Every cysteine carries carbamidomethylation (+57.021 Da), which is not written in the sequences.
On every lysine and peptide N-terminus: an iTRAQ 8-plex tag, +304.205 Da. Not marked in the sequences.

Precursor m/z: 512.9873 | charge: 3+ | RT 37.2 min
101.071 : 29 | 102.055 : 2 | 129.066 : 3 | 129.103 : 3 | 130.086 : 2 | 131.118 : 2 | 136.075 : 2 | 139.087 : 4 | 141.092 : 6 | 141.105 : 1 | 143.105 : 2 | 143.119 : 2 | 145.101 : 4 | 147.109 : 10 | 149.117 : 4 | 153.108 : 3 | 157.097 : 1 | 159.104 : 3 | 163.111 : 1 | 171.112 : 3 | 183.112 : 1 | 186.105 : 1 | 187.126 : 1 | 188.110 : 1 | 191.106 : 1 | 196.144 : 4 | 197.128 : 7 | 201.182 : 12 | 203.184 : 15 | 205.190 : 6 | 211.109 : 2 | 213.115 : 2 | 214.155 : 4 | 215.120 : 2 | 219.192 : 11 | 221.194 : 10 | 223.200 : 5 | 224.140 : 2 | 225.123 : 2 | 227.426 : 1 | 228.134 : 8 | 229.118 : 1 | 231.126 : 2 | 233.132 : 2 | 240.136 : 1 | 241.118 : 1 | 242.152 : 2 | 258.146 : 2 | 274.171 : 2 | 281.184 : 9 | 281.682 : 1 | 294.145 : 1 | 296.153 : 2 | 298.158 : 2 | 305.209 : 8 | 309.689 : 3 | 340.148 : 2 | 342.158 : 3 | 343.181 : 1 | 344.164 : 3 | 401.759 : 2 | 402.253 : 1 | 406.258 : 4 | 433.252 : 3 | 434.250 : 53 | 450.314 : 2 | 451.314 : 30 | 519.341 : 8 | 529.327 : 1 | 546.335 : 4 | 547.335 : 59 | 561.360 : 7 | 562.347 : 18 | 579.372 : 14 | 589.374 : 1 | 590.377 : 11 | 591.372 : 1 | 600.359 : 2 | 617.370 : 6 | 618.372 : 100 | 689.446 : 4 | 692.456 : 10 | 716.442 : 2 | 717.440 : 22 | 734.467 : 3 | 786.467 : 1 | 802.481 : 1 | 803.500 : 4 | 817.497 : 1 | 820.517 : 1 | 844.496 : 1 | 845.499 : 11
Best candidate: ELAVQIQK
Conf.: very high
PTMs: only the fixed ones; Elemental formula: C55[13C]14H121N17[15N]2O19; Intensity explained: 65%; Bond coverage: 7 of 7; Measured neutral mass: 1535.940 Da; Residues the ladder does not order: none
Fragment ions: 101.071 -> imm(Q); 102.055 -> imm(E); 171.112 -> int(AV); 228.134 -> int(VQ); 305.209 -> tag ion; 406.258 -> a1; 434.250 -> b1; 451.314 -> y1; 519.341 -> a2; 529.327 -> b2-H2O; 547.335 -> b2; 561.360 -> y2-H2O; 562.347 -> y2-NH3; 579.372 -> y2; 590.377 -> a3; 600.359 -> b3-H2O; 618.372 -> b3; 689.446 -> a4; 692.456 -> y3; 717.440 -> b4; 817.497 -> a5; 820.517 -> y4; 845.499 -> b5

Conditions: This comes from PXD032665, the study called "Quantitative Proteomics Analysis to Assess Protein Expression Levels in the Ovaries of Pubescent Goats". The sample was prepared from Capra hircus. The sample: strain: Anhui white goat; material: ovary; itraq mix: prepubertal and pubertal ovaries. Enzymatic digestion was performed using trypsin. Instrument = Q Exactive HF.